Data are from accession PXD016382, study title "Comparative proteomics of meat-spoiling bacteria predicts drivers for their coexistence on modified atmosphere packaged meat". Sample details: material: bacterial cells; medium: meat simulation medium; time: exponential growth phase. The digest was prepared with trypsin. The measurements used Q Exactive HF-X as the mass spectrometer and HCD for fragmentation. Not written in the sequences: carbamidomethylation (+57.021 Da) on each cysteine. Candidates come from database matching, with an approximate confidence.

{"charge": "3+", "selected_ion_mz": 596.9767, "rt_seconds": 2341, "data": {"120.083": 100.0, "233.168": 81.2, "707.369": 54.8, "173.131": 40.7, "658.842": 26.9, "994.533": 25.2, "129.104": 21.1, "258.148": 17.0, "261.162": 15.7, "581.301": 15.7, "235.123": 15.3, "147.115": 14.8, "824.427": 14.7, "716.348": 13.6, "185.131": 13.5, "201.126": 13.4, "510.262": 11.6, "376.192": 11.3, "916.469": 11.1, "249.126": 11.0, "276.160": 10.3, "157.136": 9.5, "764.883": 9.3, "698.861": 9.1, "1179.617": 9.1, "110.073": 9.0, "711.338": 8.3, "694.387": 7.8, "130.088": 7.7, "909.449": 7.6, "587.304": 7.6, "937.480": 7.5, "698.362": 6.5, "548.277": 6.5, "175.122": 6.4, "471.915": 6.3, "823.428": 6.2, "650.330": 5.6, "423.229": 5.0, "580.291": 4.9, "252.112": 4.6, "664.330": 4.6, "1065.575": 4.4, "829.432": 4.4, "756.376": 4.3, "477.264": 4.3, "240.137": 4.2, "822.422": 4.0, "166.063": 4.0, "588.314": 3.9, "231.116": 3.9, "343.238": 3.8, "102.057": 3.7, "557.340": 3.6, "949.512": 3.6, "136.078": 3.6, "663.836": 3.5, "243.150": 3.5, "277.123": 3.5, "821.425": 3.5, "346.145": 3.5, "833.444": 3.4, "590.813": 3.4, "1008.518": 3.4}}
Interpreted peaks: {"102.057": "Imm-E", "110.073": "Imm-H", "120.083": "Imm-F", "129.104": "y1-H2O", "130.088": "y1-NH3", "147.115": "y1", "157.136": "internal LA-CO", "185.131": "internal LA", "233.168": "a2", "235.123": "internal PH", "243.150": "b2-H2O", "249.126": "internal FE-CO", "252.112": "internal HN", "258.148": "y2-H2O", "261.162": "b2", "276.160": "y2", "277.123": "internal FE", "376.192": "b3", "423.229": "y3", "471.915": "y12^3", "477.264": "internal PHNK", "510.262": "y4", "548.277": "b9^2", "581.301": "y5", "650.330": "y11-NH3^2", "658.842": "y11^2", "694.387": "y6", "698.362": "y12-H2O^2", "698.861": "y12-NH3^2", "707.369": "y12^2", "756.376": "y13-NH3^2", "764.883": "y13^2", "821.425": "y14^2", "823.428": "y7", "937.480": "y8", "1065.575": "y9", "1179.617": "y10"}
Shortlist:
* FIDPHNKNELASFEK, 99%
Molecular formula: C81H121N21O25
Error: +13.4 ppm
From protein: Leucine--tRNA ligase (leuS, A0AAW8RHJ0)
Position in protein: 503-517
Organism: Carnobacterium divergens
Precursor neutral mass: 1787.908 Da